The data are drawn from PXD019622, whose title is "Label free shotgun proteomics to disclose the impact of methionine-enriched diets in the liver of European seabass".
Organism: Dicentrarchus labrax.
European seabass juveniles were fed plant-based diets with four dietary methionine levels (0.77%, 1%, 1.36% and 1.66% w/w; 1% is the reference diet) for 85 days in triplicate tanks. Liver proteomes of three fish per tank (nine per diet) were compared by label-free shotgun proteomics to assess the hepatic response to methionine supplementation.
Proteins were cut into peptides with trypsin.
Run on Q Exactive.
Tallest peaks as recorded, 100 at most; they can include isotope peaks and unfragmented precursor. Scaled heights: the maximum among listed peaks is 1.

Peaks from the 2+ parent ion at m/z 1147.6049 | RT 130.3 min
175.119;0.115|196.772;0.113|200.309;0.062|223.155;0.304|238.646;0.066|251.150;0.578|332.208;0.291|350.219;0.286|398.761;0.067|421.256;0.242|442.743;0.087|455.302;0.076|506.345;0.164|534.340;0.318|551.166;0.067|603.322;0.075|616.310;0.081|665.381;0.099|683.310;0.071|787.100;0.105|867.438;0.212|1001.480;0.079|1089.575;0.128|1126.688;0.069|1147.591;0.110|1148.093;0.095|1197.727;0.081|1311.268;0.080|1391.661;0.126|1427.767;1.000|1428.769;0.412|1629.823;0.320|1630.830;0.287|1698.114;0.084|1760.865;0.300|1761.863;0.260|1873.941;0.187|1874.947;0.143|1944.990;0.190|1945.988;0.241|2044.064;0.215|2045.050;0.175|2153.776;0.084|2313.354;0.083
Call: HLVALMSDPLQTASVQWLER - highly likely, 90%
Modified residues: none; Calculated monoisotopic mass: 2293.1889 Da; Share of listed intensity explained: 80%; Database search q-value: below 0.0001; Species: Dicentrarchus labrax; Order not fixed by the main ion series: H1-L2, S7-D8, P9-Q11, T12-Q16, W17-E19
Peaks accounted for:
175.119 y1
603.322 y4
1089.575 y9
1427.767 y12
1629.823 y14
1760.865 y15
1873.941 y16
1944.990 y17
2044.064 y18
251.150 b2
350.219 b3
421.256 b4
534.340 b5
665.381 b6
867.438 b8
332.208 b3-18
223.155 a2
506.345 a5
1428.769 y12 iso1
1630.830 y14 iso1
1761.863 y15 iso1
1874.947 y16 iso1
1945.988 y17 iso1
2045.050 y18 iso1